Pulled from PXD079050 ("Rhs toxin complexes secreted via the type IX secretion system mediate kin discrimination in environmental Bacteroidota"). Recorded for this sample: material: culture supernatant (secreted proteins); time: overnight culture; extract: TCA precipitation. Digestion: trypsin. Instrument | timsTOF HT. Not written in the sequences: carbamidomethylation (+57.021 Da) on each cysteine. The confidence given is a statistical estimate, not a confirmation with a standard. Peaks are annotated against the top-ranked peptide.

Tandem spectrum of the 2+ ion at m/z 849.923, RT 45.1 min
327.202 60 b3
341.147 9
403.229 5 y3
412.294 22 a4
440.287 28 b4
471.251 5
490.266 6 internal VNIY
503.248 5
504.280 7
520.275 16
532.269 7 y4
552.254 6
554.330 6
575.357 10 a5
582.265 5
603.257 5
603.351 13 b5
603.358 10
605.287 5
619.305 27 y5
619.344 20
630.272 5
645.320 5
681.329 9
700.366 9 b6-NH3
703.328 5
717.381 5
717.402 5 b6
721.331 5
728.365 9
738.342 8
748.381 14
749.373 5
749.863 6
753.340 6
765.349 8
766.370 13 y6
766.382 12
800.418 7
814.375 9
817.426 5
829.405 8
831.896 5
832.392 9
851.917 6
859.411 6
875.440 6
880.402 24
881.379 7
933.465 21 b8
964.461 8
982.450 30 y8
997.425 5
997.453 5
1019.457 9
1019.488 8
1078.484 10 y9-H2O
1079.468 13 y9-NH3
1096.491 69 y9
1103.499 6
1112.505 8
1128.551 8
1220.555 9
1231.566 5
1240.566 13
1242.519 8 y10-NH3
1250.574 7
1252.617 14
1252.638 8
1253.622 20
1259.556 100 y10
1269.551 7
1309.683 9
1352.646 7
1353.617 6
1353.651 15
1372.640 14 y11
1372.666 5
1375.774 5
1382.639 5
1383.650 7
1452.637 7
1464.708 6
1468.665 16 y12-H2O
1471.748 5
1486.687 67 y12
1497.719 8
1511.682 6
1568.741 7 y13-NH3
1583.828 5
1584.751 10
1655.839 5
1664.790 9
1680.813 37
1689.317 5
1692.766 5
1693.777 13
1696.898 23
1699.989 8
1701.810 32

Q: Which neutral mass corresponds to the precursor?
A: It is 1697.831 Da, since (m/z − 1.00728) × 2 gives that value.

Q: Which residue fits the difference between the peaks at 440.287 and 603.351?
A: The spacing of 163.064 matches tyrosine (Y), whose residue mass is 163.063.

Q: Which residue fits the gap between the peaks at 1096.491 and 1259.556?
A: Gap: 163.065 | Match: tyrosine (Y) | Residue mass: 163.063

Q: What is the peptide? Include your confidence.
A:
#1 LVNIYNTDFSEIDR | very high

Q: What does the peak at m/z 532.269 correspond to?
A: m/z 532.269 = y4; the last 4 residues (EIDR), charge 1+.

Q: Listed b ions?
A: b3, b4, b5, b6 and b8.

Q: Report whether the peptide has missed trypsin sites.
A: Count: 0.